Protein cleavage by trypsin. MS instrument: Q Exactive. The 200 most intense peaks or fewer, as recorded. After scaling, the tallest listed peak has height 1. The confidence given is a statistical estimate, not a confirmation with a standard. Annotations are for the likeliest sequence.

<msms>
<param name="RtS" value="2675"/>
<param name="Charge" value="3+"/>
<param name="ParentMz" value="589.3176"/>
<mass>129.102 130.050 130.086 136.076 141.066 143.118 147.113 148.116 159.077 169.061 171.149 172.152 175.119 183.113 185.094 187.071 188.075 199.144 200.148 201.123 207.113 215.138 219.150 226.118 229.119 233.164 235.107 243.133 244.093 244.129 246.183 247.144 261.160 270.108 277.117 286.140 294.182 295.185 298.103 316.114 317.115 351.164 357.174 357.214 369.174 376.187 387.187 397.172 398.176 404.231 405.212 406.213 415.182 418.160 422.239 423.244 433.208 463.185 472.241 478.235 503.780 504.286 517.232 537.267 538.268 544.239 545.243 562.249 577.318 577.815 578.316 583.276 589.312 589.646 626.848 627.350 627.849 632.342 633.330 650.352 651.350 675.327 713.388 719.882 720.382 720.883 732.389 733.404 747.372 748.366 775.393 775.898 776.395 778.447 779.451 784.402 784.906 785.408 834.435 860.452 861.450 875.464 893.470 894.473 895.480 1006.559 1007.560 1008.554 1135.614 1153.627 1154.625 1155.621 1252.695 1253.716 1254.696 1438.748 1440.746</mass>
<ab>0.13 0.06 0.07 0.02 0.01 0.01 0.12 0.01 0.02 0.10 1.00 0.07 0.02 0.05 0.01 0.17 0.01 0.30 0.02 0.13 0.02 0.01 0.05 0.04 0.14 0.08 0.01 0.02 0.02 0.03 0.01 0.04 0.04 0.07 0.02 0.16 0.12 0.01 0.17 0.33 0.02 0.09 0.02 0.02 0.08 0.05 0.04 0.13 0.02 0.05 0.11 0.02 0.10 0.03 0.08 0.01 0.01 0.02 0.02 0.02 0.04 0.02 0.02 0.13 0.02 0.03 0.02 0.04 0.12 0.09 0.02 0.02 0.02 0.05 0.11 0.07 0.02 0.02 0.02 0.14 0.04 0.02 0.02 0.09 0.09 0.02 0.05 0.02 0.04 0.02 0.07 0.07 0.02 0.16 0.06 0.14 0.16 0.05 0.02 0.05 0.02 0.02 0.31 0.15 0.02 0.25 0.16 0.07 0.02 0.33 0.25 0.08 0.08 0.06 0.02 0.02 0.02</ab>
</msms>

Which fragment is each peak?
m/z 171.149: a2
m/z 1153.627: y9
m/z 316.114: internal-EGE
m/z 893.470: y7
m/z 199.144: b2
m/z 1154.625: y9 isotope
m/z 1006.559: y8
m/z 298.103: internal-EGE-18
m/z 187.071: internal-EG
m/z 778.447: y6
m/z 1007.560: y8 isotope
m/z 286.140: internal-VEG
m/z 784.906: y13(2+) isotope
m/z 894.473: y7 isotope
m/z 650.352: y5
m/z 784.402: y13(2+)
m/z 229.119: internal-VE
m/z 129.102: y1-18
m/z 537.267: y4
m/z 201.123: internal-VE-28
m/z 294.182: y2
m/z 147.113: y1
m/z 577.318: y9(2+)
m/z 626.848: y10(2+)
m/z 405.212: y3-17
m/z 169.061: internal-EG-18
m/z 415.182: internal-VEGE
m/z 720.382: y12(2+) isotope
m/z 577.815: y9(2+) isotope
m/z 719.882: y12(2+)
m/z 233.164: internal-FI-28
m/z 422.239: y3
m/z 1155.621: y9 2nd isotope
m/z 1252.695: y10
m/z 627.350: y10(2+) isotope
m/z 775.393: y13-18(2+)
m/z 130.086: y1-17
m/z 775.898: y13-18(2+) isotope
m/z 172.152: a2 isotope
m/z 1008.554: y8 2nd isotope
m/z 779.451: y6 isotope
m/z 376.187: internal-EVF
m/z 785.408: y13(2+) 2nd isotope
m/z 219.150: internal-VF-28
m/z 404.231: y3-18
m/z 503.780: y8(2+)
m/z 261.160: internal-FI
m/z 247.144: internal-VF
m/z 651.350: y5 isotope
m/z 244.129: internal-DK
m/z 200.148: b2 isotope
m/z 504.286: y8(2+) isotope
m/z 317.115: internal-EGE isotope
m/z 538.268: y4 isotope
m/z 720.883: y12(2+) 2nd isotope
m/z 244.093: internal-DQ
m/z 1135.614: y9-18
m/z 1438.748: y12
m/z 895.480: y7 2nd isotope
m/z 357.174: internal-LDQ
m/z 875.464: y7-18
m/z 472.241: internal-DKLD
m/z 776.395: y13-18(2+) 2nd isotope
m/z 578.316: y9(2+) 2nd isotope
m/z 627.849: y10(2+) 2nd isotope
m/z 159.077: internal-EG-28
m/z 633.330: y5-17
m/z 406.213: y3-17 isotope
m/z 357.214: internal-IDK
m/z 632.342: y5-18
m/z 433.208: internal-GEVF
m/z 188.075: internal-EG isotope
m/z 423.244: y3 isotope
m/z 295.185: y2 isotope
m/z 148.116: y1 isotope

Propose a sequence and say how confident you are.
* VVEGEVFIDKLDQFK [99%]

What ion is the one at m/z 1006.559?
Identity of m/z 1006.559: y8 - the last 8 residues (IDKLDQFK), charge 1+.

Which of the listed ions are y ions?
y1, y2, y3, y4, y5, y6, y7, y8, y9, y10, y12 and y13.

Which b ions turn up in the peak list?
b2.